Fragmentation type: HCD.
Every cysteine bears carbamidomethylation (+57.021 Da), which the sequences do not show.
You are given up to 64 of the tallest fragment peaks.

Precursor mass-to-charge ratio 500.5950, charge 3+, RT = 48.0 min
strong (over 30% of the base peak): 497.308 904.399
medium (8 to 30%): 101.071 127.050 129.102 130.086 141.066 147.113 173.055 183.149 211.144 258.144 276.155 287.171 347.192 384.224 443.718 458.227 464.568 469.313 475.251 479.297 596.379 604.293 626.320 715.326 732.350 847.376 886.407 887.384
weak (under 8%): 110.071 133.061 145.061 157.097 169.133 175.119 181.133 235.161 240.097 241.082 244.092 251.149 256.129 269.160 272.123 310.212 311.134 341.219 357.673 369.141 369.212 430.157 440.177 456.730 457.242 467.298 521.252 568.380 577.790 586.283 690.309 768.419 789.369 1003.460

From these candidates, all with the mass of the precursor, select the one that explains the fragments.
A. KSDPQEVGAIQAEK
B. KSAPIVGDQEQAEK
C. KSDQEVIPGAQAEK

Candidate B. b and y ions matched in the spectrum: 5 for A, 14 for B and 4 for C.

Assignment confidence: very strong, 99%
Assigned peaks: 497.308 b5, 904.399 y8, 479.297 b5-H2O, 604.293 y5, 715.326 y6-NH3, 129.102 y1-H2O, 347.192 y3, 384.224 b4, 147.113 y1, 732.350 y6, 475.251 y4, 183.149 int PI-CO, 469.313 a5, 287.171 b3, 130.086 y1-NH3, 847.376 y7, 211.144 int PI, 596.379 b6, 458.227 y4-NH3, 101.071 immonium Q, 276.155 y2, 258.144 y2-H2O, 173.055 int GD, 369.212 int SAPI, 269.160 b3-H2O, 310.212 int PIV, 1003.460 y9, 586.283 y5-H2O, 357.673 y6-H2O²⁺, 457.242 y4-H2O, 244.092 int DQ, 256.129 int SAP, 430.157 int GDQE, 272.123 int VGD, 157.097 int VG, 768.419 b8, 568.380 a6, 145.061 int GD-CO